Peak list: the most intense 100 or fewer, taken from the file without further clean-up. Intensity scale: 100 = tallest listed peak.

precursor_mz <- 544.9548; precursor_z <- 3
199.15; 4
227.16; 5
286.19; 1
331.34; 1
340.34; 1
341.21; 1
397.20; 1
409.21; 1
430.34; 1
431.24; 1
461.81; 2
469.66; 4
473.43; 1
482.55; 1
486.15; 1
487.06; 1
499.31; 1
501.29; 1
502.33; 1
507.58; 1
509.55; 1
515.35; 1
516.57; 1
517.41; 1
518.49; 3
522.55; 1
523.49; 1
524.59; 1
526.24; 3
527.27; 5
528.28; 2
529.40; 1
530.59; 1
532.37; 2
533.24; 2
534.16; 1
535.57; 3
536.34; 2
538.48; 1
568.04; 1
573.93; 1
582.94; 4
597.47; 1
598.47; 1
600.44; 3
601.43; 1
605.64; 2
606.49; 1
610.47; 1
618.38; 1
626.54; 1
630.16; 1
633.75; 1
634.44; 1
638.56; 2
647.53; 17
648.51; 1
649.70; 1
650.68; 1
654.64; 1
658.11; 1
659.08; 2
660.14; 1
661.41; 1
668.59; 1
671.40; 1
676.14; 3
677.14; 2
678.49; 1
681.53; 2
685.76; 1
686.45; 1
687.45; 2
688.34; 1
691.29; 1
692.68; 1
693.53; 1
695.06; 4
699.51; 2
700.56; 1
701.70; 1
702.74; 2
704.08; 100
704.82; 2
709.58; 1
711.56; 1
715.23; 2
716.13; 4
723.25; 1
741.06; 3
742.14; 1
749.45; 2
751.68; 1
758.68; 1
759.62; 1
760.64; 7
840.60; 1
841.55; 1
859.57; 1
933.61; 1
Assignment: LLIEELEDNMKTGK
Est. probability: 99%
Molecular formula: C70H121N17O25S | Calculated mass: 1631.8440 Da | Precursor error: -0.9 ppm | Matched intensity: 56% | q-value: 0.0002 | Precursor neutral mass: 1631.843 Da | Order taken from the database: L6-N9, M10-K14
Fragment ions:
518.49 y9^2
582.94 y10^2
647.53 y11^2
704.08 y12^2
760.64 y13^2
227.16 b2
535.57 b9^2
526.24 b9-H2O^2
199.15 a2

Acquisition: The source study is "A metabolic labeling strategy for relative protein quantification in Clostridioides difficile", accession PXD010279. The sample material stems from Clostridioides difficile 630. The study establishes 15N metabolic labeling for relative protein quantification in Clostridioides difficile 630Δerm. Cytosolic proteomes of cells grown in complex medium (BHI) and two minimal media (CDMM, CDCM), harvested in late exponential and early stationary phase in biological triplicates, were spiked with a 15N-labelled heavy standard and compared with label-free quantification (NSAF, LFQ). Recorded for this sample: strain: 630Δerm; material: cells; extract: cytosolic protein fraction; medium: brain heart infusion (BHI) complex medium; time: late exponential phase; internal standard: 15N-labelled cells grown on 15N-CDCM. Cleaved with trypsin. For these measurements the instrument was LTQ Orbitrap Velos and fragmentation was done by CID. Low-resolution MS/MS; allow 0.5 m/z on fragment masses.